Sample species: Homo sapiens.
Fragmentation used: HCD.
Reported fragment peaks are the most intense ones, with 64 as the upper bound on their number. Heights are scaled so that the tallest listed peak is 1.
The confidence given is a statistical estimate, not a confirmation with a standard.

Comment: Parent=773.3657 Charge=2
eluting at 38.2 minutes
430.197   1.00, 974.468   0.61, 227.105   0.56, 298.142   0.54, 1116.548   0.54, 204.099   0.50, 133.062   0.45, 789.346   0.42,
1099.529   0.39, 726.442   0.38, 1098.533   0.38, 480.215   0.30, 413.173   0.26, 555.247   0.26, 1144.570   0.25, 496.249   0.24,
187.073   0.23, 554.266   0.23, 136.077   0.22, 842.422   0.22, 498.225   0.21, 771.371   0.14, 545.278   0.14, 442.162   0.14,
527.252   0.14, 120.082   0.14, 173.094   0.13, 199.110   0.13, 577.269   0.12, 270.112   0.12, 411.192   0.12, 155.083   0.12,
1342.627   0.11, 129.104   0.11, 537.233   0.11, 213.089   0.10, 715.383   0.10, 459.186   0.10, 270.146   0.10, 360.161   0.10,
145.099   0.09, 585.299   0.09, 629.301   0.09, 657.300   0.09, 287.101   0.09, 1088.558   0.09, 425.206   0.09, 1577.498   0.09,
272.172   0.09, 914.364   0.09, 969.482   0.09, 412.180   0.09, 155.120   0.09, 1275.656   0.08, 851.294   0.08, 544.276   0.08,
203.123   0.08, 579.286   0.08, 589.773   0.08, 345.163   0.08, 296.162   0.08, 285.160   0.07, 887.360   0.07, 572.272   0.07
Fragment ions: y1 +N = 133.06, y2 +A = 204.10, y4 +PE = 430.20, y5 +F = 577.27, y7 +PD = 789.35, y9 +GK = 974.47, y10++ +L = 544.28, y11 +G = 1144.57, b2 +AT = 173.09, b5 +DNG = 459.19, b6 +L = 572.27, b7 +G = 629.30, b10 +KPD = 969.48, b11 +F = 1116.55, b13 +PE = 1342.63, y2-NH3 = 187.07, y4-H2O = 412.18, y4-NH3 = 413.17, b2-H2O = 155.08, b3-H2O = 270.11, b5-NH3 = 442.16, b6-H2O = 554.27, b6-NH3 = 555.25, b11-H2O = 1098.53, b11-NH3 = 1099.53, a2 = 145.10, int. PE-CO = 199.11, int. PD = 213.09, int. PE = 227.11, int. NGL = 285.16, int. DNG = 287.10, int. PEA = 298.14, int. PDF = 360.16, imm(F) = 120.08
Proposed sequence: ATDNGLGKPDFPEAN, high, 99%
Modified residues: none; Error: +4.0 ppm; Source protein: Potassium voltage-gated channel subfamily A member 6 (KCNA6, P17658); Organism: Homo sapiens; Measured neutral mass: 1544.717 Da